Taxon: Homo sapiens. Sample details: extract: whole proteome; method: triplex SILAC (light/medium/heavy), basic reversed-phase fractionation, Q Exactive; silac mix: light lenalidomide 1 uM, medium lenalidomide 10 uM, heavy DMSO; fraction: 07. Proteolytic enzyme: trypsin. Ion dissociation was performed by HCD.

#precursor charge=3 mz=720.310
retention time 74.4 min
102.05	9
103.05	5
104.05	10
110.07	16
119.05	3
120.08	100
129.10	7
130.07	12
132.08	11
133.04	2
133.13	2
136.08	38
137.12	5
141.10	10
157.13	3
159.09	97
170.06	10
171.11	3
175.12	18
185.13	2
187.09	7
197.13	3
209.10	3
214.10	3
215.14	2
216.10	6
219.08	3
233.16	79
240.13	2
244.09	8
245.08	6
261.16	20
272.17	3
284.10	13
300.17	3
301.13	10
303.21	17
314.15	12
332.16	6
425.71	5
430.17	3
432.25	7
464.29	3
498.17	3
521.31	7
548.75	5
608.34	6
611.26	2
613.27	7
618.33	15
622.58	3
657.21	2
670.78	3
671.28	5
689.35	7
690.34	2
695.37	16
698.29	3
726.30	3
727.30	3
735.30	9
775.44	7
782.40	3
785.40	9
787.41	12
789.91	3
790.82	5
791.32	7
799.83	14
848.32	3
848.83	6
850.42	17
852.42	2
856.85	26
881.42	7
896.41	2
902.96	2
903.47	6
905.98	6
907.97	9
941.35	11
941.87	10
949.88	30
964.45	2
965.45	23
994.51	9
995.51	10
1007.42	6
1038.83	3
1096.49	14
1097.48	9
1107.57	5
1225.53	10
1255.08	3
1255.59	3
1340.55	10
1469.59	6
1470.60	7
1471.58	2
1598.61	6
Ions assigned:
102.05 immonium E
104.05 immonium M
120.08 immonium F
159.09 immonium W
175.12 y1
216.10 internal NE-CO
233.16 a2
244.09 internal NE
245.08 internal ED
261.16 b2
272.17 internal LW-CO
300.17 internal LW
301.13 internal WN
303.21 y2
425.71 y6^2
430.17 internal WNE
432.25 y3
548.75 y8^2
613.27 y9^2
618.33 y4
670.78 y10^2
671.28 y15^3
726.30 y11-H2O^2
735.30 y11^2
790.82 y12-H2O^2
791.32 y12-H2O^2+i
799.83 y12^2
848.32 y13-NH3^2
850.42 y6
856.85 y13^2
949.88 y14^2
965.45 y7
1096.49 y8
1225.53 y9
1340.55 y10
1469.59 y11
1470.60 y11+i
Leading candidate: FLWNEEDEMDMTWEKR 99%
Modified residues: none
Elemental formula: C95H135N23O31S2
Calculated monoisotopic mass: 2157.9136 Da
Share of listed intensity explained: 61%
Source protein: Protein FRA10AC1 (FRA10AC1, Q70Z53)
Taxon: Homo sapiens
Observed mass: 2157.908 Da
Residues whose order the peaks leave open: M11-T12